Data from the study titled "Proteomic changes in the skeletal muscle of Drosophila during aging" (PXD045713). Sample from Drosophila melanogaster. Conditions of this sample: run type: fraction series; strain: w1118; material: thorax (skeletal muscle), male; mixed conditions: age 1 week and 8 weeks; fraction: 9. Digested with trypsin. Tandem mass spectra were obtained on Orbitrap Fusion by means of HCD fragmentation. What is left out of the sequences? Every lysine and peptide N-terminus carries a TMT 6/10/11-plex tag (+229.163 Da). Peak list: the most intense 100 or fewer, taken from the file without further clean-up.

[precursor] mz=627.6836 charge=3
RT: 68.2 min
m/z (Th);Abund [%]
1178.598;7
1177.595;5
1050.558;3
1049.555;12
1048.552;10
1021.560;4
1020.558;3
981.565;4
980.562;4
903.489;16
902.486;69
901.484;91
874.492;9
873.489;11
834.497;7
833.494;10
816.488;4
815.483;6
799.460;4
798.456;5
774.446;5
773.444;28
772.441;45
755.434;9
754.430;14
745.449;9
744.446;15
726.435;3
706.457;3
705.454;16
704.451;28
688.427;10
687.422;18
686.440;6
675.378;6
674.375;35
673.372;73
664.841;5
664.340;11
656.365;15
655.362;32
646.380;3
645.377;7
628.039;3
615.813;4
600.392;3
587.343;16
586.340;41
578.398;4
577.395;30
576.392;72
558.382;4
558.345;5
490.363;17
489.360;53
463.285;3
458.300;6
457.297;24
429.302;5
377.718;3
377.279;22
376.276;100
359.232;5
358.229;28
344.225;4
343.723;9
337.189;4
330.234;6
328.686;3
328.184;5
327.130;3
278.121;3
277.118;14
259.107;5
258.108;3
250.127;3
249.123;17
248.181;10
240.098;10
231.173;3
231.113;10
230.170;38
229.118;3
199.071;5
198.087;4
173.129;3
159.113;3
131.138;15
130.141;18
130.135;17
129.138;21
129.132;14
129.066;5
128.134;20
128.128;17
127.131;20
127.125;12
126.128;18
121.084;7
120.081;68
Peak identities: 376.276 -> y1 | 489.360 -> y2 | 576.392 -> y3 | 704.451 -> y4 | 833.494 -> y5 | 980.562 -> y6 | 358.229 -> b1 | 457.297 -> b2 | 586.340 -> b3 | 673.372 -> b4 | 772.441 -> b5 | 901.484 -> b6 | 1048.552 -> b7 | 1177.595 -> b8 | 558.382 -> y3-H2O | 686.440 -> y4-H2O | 687.422 -> y4-NH3 | 343.723 -> y4-H2O 2+ | 815.483 -> y5-H2O | 655.362 -> b4-H2O | 754.430 -> b5-H2O | 330.234 -> a1 | 429.302 -> a2 | 558.345 -> a3 | 645.377 -> a4 | 744.446 -> a5 | 873.489 -> a6 | 1020.558 -> a7 | 229.118 -> internal VE | 240.098 -> internal EQ-H2O | 249.123 -> internal EF-CO | 258.108 -> internal EQ | 259.107 -> internal EF-H2O | 277.118 -> internal EF | 120.081 -> imm. F | 230.170 -> whole tag | 126.128 -> tag reporter | 127.125 -> tag reporter | 127.131 -> tag reporter | 128.128 -> tag reporter | 128.134 -> tag reporter | 129.132 -> tag reporter | 129.138 -> tag reporter | 130.135 -> tag reporter | 130.141 -> tag reporter | 131.138 -> tag reporter | 121.084 -> imm. F isotope | 231.173 -> whole tag isotope | 250.127 -> internal EF-CO isotope | 278.121 -> internal EF isotope | 344.225 -> y4-H2O 2+ isotope | 359.232 -> b1 isotope | 377.279 -> y1 isotope | 458.300 -> b2 isotope | 490.363 -> y2 isotope | 577.395 -> y3 isotope | 578.398 -> y3 2nd isotope | 587.343 -> b3 isotope | 646.380 -> a4 isotope | 656.365 -> b4-H2O isotope | 674.375 -> b4 isotope | 675.378 -> b4 2nd isotope | 688.427 -> y4-NH3 isotope | 705.454 -> y4 isotope | 706.457 -> y4 2nd isotope | 745.449 -> a5 isotope | 755.434 -> b5-H2O isotope | 773.444 -> b5 isotope | 774.446 -> b5 2nd isotope | 816.488 -> y5-H2O isotope | 834.497 -> y5 isotope | 874.492 -> a6 isotope | 902.486 -> b6 isotope | 903.489 -> b6 2nd isotope | 981.565 -> y6 isotope | 1021.560 -> a7 isotope | 1049.555 -> b7 isotope | 1050.558 -> b7 2nd isotope | 1178.598 -> b8 isotope
Best hit: QVESVEFEQSLK (very high)
Mods: only the fixed ones | Theoretical neutral mass: 1880.0297 Da | Precursor error: -0.4 ppm | Cleavages seen: 11 of 11